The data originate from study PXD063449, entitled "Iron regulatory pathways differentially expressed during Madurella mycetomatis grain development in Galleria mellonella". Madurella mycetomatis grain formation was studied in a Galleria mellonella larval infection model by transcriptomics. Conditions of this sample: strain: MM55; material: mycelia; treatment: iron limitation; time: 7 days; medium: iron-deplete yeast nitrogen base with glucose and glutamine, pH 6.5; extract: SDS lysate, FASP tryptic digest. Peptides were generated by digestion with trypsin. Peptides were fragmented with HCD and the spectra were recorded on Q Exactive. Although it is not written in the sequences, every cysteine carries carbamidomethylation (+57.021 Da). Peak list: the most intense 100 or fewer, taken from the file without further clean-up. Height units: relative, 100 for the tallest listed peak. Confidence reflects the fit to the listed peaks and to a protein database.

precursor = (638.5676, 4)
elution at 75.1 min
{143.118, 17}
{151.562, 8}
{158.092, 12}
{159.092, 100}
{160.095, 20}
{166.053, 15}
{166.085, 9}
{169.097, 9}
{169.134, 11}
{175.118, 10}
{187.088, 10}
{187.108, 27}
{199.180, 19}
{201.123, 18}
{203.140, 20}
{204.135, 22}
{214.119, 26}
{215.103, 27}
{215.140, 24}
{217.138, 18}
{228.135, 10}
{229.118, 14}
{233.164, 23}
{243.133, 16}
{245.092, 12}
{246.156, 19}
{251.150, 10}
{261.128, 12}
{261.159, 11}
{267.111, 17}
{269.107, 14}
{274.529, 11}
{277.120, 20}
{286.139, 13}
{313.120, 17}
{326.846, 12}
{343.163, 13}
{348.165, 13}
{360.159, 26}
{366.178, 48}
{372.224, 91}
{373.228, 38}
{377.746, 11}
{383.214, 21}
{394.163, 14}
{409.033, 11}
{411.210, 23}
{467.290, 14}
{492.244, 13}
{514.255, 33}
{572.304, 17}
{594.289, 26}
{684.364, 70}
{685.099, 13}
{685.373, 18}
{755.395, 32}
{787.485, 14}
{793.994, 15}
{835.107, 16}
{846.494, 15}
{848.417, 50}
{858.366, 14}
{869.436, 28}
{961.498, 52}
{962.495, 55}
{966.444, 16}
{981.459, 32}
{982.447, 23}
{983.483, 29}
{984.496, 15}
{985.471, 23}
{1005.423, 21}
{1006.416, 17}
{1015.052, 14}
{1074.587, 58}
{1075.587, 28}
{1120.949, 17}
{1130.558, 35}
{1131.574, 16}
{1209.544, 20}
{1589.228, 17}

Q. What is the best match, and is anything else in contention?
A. VEHLDSWGGLDVIFNNAGIMHAR (99%)

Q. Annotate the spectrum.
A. 158.092 y1-NH3, 159.092 imm. W, 160.095 imm. W isotope, 175.118 y1, 201.123 a2, 228.135 internal GGL, 229.118 b2, 246.156 y2, 286.139 internal GLD, 343.163 internal GGLD, 348.165 b3-H2O, 366.178 b3, 383.214 y3, 492.244 y9++, 514.255 y4, 594.289 b5, 684.364 y6, 685.373 y6 isotope, 755.395 y7, 869.436 y8, 966.444 y9-NH3, 981.459 b9, 983.483 y9, 1130.558 y10, 1209.544 b11

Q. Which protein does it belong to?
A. 3-oxoacyl-[acyl-carrier-protein] reductase FabG (MMYC01_201303, A0A175WFI2), residues 82 to 104.

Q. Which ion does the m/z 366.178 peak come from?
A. m/z 366.178 is identified as b3, representing the first 3 residues (VEH), charge 1+.